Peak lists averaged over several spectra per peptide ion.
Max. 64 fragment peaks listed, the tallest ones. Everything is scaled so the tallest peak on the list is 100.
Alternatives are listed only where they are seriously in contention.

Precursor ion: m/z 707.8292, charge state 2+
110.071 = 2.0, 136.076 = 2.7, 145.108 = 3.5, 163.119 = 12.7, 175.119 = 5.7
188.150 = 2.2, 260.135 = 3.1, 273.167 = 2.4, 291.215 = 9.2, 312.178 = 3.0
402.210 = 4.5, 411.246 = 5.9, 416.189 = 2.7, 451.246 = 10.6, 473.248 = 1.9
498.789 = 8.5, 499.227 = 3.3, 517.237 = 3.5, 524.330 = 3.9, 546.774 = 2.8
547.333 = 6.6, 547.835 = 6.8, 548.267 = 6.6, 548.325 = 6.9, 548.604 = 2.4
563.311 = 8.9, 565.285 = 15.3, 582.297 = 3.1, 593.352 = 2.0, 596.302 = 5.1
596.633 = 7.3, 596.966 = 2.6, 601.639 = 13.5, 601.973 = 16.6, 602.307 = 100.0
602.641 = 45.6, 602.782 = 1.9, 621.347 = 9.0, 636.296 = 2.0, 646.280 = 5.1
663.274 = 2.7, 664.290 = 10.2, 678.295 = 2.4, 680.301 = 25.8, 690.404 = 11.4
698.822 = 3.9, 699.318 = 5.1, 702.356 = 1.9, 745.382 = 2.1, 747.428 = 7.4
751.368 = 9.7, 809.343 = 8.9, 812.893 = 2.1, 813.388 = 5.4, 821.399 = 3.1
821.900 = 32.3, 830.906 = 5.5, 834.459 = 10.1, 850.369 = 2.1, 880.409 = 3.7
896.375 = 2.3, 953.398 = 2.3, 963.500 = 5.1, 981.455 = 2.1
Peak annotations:
y1 291.215
y2 451.246
y3 565.285
y4 751.368
y5 880.409
y6 981.455
b1 260.135
b5 664.290
b6 850.369
y3-17 548.267
b3-18 416.189
b4-18 517.237
b5-18 646.280
a5 636.296
precursor-18^2 698.822
precursor-17^2 699.318
whole tag 145.108
Assignment: (itraq4)-DSSTEWNC(cam)K(itraq4)
ID confidence: 0.99
Formula: C53[13C]6H91N15[15N]2O21S; Calculated mass: 1413.6438 Da; Matched intensity: 19%; Residues the ladder does not order: none

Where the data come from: The sample under study is from Plasmodium falciparum. Fragment ions were generated by HCD.